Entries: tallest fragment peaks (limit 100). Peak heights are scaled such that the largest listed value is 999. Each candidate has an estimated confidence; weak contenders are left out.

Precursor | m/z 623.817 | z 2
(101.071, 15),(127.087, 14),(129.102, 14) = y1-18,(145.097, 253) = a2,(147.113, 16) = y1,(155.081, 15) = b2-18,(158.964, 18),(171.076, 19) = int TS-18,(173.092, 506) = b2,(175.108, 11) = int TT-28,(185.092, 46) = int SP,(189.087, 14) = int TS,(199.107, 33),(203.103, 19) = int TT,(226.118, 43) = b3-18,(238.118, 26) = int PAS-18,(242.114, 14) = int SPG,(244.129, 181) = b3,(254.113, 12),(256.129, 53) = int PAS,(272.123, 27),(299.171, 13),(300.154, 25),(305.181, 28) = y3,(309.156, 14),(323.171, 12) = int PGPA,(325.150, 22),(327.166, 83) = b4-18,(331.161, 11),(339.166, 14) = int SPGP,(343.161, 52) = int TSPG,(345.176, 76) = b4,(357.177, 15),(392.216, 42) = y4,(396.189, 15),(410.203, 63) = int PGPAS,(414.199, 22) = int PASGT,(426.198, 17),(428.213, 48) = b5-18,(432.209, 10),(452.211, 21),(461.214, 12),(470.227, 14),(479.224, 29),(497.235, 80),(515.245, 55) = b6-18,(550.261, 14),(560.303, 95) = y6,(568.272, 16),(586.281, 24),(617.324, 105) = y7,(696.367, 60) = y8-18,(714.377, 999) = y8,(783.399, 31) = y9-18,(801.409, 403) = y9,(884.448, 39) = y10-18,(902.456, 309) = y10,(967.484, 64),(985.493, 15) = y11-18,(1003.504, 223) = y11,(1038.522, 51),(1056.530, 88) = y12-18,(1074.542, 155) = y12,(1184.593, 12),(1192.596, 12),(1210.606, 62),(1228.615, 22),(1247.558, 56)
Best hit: TAATTSPGPASGTK
Match probability: 0.99
Not ruled out: none found
Chemical formula: C51H87N15O21
Taxon: Nitrososphaera viennensis
Neutral mass: 1245.619 Da

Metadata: Sample species: Nitrososphaera viennensis EN76. The sample: strain: EN76; material: membrane fraction; medium: freshwater medium with ammonium chloride and pyruvate; setting: continuous bioreactor culture; extract: n-dodecyl-beta-D-maltoside solubilised membrane proteins, gel bands. The digesting enzyme was trypsin. Which instrument? Q Exactive HF. Where isotope peaks gave a fragment's charge, it was converted to its singly charged m/z.